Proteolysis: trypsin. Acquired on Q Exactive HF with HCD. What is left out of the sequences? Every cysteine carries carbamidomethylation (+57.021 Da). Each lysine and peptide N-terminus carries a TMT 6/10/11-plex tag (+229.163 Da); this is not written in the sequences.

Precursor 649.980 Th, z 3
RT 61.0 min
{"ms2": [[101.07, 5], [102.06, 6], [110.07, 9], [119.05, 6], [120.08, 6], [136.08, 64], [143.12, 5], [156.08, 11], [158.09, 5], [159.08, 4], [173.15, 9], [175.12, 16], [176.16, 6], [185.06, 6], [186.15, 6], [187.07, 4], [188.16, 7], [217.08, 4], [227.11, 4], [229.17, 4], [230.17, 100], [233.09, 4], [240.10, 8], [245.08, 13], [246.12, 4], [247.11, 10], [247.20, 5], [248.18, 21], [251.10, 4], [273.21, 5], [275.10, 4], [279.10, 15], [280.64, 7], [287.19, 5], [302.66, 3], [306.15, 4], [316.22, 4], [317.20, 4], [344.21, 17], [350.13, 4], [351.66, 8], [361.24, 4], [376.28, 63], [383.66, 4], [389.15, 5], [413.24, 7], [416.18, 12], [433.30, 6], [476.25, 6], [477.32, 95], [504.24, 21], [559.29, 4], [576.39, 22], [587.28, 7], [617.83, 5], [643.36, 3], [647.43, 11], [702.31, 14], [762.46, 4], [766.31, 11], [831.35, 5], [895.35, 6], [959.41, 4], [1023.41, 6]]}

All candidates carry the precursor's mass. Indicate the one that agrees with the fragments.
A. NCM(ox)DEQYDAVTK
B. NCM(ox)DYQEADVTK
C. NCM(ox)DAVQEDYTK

Pick A, NCM(ox)DEQYDAVTK. Matched b and y ions: 10 for A, 7 for B and 5 for C.

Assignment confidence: 0.99
Ions assigned: 101.07 -> imm. Q; 102.06 -> imm. E; 136.08 -> imm. Y; 159.08 -> int DA-CO; 187.07 -> int DA; 217.08 -> int DE-CO; 230.17 -> whole tag; 245.08 -> int DE; 251.10 -> int YD-CO; 279.10 -> int YD; 316.22 -> a1; 344.21 -> b1; 350.13 -> int YDA; 376.28 -> y1; 476.25 -> a2; 477.32 -> y2; 504.24 -> b2; 576.39 -> y3; 587.28 -> b3-CH4SO; 647.43 -> y4; 702.31 -> b4-CH4SO; 762.46 -> y5; 766.31 -> b4; 831.35 -> b5-CH4SO; 895.35 -> b5; 959.41 -> b6-CH4SO; 1023.41 -> b6